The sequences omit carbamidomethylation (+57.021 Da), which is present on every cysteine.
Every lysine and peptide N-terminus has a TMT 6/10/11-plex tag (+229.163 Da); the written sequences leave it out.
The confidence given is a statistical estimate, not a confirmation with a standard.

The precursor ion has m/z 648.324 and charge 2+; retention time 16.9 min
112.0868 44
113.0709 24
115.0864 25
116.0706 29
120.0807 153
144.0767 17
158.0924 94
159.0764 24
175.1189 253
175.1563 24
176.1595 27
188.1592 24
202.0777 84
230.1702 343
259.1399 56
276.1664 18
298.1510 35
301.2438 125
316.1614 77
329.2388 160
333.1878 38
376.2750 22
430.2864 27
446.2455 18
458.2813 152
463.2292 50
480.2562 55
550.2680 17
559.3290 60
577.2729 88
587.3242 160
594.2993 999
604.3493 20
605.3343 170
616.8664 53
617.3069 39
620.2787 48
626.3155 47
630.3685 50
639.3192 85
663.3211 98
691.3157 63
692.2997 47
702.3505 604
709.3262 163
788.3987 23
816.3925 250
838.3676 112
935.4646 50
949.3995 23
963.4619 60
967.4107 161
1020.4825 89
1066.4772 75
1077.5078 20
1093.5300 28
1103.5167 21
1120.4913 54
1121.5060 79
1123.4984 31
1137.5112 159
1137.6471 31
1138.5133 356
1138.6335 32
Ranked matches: {"VEEN[Deamidated]NFGTR": 0.99}
Mods: deamidation on N4 | Formula: C52[13C]4H87N14[15N]O20 | Backbone bonds with an ion: 8 of 8 | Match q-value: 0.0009 | Order taken from the database: none
Fragment ions:
112.0868  Imm-R-NH3
120.0807  Imm-F
158.0924  y1-NH3
159.0764  int. GT
175.1189  y1
230.1702  tag ion
259.1399  y2-NH3
276.1664  y2
301.2438  a1
316.1614  y3-NH3
329.2388  b1
333.1878  y3
430.2864  a2
458.2813  b2
463.2292  y4-NH3
480.2562  y4
559.3290  a3
577.2729  y5-NH3
587.3242  b3
594.2993  y5
639.3192  parent-H2O^2
691.3157  y6-H2O
692.2997  y6-NH3
702.3505  b4
709.3262  y6
788.3987  a5
816.3925  b5
838.3676  y7
935.4646  a6
949.3995  y8-H2O
963.4619  b6
967.4107  y8
1020.4825  b7
1103.5167  b8-H2O

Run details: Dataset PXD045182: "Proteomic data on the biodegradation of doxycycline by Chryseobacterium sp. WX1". Taxonomy: Chryseobacterium sp. P567. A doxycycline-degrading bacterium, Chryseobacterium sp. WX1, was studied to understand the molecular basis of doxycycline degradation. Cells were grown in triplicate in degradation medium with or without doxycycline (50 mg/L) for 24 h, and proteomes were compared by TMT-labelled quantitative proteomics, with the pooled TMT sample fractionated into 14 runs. Sample conditions: strain: WX1; material: cells; time: 24 h; medium: doxycycline degradation medium. Protein digestion was performed with trypsin. Data were collected with HCD fragmentation on Orbitrap Exploris 480.